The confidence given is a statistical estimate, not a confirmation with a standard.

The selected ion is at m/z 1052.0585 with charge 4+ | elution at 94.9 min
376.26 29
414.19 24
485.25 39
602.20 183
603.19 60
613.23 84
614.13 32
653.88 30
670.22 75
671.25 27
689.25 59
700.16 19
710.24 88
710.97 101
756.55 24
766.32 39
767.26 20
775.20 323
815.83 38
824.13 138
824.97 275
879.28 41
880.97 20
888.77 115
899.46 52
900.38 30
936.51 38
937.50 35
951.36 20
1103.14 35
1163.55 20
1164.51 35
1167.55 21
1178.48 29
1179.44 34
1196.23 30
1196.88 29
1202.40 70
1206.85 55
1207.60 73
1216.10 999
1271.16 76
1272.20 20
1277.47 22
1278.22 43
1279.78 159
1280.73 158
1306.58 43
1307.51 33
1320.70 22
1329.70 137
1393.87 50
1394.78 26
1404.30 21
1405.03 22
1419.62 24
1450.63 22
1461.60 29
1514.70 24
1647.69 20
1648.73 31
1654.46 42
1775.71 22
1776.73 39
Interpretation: (tmt)-LAAQGPPSGGLQLEVQPSEEQQGYILTGNNPLSPEK(tmt)
Est. probability: 0.99
Next best: none close
Mods: a TMT 6/10/11-plex tag on the N-terminus and a TMT 6/10/11-plex tag on K36
Chemical formula: C179[13C]8H300N46[15N]2O61
Calculated mass: 4204.2058 Da
Mass error: -0.2 ppm
Intensity explained: 58%
Backbone bonds with an ion: 16 of 35
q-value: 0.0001
From protein: Receptor-type tyrosine-protein phosphatase N2 (Ptprn2, P80560)
Protein positions: 476-511
Fragment assignments: 1216.10 -> y20 2+ | 775.20 -> b14 2+ | 602.20 -> y3 | 1279.78 -> y21 2+ | 888.77 -> b16 2+ | 710.24 -> b13 2+ | 613.23 -> b4 | 670.22 -> b5 | 603.19 -> y3 13C | 689.25 -> y4 | 899.46 -> y6 | 1393.87 -> y23 2+ | 1306.58 -> b12 | 485.25 -> b3 | 1164.51 -> b21-H2O 2+ | 1307.51 -> b12 13C | 614.13 -> b4 13C | 900.38 -> y6 13C | 1178.48 -> b11 | 376.26 -> y1 | 414.19 -> b2 | 1419.62 -> b13 | 1450.63 -> y24 2+ | 1775.71 -> b16 | 1404.30 -> b25 2+ | 951.36 -> b8

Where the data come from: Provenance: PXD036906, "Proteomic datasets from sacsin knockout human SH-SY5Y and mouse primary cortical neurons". The sample was sourced from Mus musculus. Peptides were produced with trypsin as the protease. Precursor fragmentation: CID. Fragment masses are of low resolution, good to about 0.5 m/z.